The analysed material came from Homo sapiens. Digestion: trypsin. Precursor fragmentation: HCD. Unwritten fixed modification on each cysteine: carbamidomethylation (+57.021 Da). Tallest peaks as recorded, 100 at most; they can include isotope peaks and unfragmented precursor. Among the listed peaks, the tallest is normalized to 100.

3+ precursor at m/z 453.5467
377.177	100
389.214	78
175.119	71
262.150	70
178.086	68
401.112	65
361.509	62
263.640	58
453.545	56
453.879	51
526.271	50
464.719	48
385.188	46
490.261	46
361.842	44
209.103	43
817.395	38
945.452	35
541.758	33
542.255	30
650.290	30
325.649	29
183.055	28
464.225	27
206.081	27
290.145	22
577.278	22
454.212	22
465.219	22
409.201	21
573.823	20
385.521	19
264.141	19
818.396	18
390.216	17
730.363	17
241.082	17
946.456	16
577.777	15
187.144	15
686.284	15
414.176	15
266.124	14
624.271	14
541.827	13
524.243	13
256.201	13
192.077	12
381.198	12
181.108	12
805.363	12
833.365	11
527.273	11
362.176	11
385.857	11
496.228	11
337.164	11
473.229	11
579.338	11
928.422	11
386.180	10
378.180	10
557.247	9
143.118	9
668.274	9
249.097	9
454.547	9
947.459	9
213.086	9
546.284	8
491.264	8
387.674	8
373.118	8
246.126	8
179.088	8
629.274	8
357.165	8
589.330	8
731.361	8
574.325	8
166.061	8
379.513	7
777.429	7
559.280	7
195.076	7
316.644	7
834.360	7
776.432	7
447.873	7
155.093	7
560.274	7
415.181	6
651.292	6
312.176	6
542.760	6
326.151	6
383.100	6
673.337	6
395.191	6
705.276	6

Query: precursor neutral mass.
(m/z − 1.00728) × 3 = 1357.618 Da.

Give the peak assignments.
m/z 389.214: y_3
m/z 175.119: y_1
m/z 178.086: a_1
m/z 361.509: y_9 3+
m/z 263.640: y_4 2+
m/z 453.545: precursor 3+
m/z 453.879: precursor 3+ 13C
m/z 526.271: y_4
m/z 464.719: y_8-NH3 2+
m/z 385.188: y_10 3+
m/z 361.842: y_9 3+ 13C
m/z 209.103: int AH
m/z 817.395: y_7
m/z 945.452: y_8
m/z 541.758: y_9 2+
m/z 542.255: y_9 2+ 13C
m/z 464.225: y_8-H2O 2+
m/z 206.081: b_1
m/z 290.145: y_2
m/z 577.278: y_10 2+
m/z 454.212: precursor 3+ 13C2
m/z 465.219: y_8-NH3 2+ 13C
m/z 409.201: y_7 2+
m/z 385.521: y_10 3+ 13C
m/z 264.141: y_4 2+ 13C
m/z 818.396: y_7 13C
m/z 390.216: y_3 13C
m/z 730.363: y_6
m/z 946.456: y_8 13C
m/z 577.777: y_10 2+ 13C
m/z 686.284: b_6
m/z 414.176: b_3
m/z 266.124: int HQ
m/z 181.108: int AH-CO
m/z 805.363: a_7
m/z 833.365: b_7
m/z 527.273: y_4 13C
m/z 362.176: y_9 3+ 13C2
m/z 385.857: y_10 3+ 13C2
m/z 473.229: y_8 2+
m/z 928.422: y_8-NH3
m/z 386.180: a_3
m/z 668.274: b_6-H2O
m/z 454.547: precursor 3+ 13C3
m/z 947.459: y_8 13C2
m/z 179.088: a_1 13C
m/z 629.274: b_5
m/z 731.361: y_6 13C
m/z 447.873: precursor-NH3 3+
m/z 415.181: b_3 13C
m/z 542.760: y_9 2+ 13C2
m/z 673.337: y_5

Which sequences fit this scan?
[+42.0106]-YAHQSGFHVDR [very strong, 99%]